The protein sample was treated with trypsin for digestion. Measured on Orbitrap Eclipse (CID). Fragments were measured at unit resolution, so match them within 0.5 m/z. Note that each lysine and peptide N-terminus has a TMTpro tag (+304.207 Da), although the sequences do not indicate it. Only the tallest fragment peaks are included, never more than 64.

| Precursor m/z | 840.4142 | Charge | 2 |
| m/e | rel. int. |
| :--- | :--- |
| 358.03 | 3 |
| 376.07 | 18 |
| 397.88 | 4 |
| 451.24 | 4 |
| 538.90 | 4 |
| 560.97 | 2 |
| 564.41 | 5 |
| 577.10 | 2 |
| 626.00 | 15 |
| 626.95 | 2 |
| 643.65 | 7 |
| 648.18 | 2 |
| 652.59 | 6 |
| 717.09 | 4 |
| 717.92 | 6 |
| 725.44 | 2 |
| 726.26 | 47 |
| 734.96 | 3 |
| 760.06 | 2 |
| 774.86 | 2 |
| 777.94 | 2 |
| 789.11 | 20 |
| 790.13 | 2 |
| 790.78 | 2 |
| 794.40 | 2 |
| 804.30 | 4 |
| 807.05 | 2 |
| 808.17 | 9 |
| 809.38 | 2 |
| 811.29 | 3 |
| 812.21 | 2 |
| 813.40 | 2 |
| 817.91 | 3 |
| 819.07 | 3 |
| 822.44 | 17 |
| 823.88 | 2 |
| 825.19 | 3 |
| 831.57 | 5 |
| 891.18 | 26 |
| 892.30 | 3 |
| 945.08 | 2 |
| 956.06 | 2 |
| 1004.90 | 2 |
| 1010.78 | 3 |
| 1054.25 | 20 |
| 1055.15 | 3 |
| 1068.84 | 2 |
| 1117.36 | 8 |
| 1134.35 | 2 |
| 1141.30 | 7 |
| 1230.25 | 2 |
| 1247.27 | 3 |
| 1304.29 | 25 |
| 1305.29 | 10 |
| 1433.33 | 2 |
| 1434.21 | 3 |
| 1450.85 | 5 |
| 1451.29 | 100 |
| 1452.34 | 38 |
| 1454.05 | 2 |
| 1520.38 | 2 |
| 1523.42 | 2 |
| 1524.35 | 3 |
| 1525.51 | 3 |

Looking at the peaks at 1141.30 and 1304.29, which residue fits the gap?
Spacing 162.99 -> tyrosine (Y), residue mass 163.06.

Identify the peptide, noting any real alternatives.
- QNTSGVYSYM(ox)PL - 99%

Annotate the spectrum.
y3 (376.07) | y4 (538.90) | y5 (626.00) | y5 iso1 (626.95) | b4-18 (717.09) | y6 (789.11) | y6 iso1 (790.13) | b6 (891.18) | b6 iso1 (892.30) | y8 (945.08) | b7 (1054.25) | b7 iso1 (1055.15) | b8 (1141.30) | y11-17 (1230.25) | y11 (1247.27) | b9 (1304.29) | b9 iso1 (1305.29) | b10 (1451.29) | b10 iso1 (1452.34)

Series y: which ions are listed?
y3, y4, y5, y6, y8 and y11.

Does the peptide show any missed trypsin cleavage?
No missed sites.

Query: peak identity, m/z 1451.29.
You are looking at b10 at m/z 1451.29, which corresponds to the first 10 residues (QNTSGVYSYM), charge 1+.

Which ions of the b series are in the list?
b6, b7, b8, b9 and b10.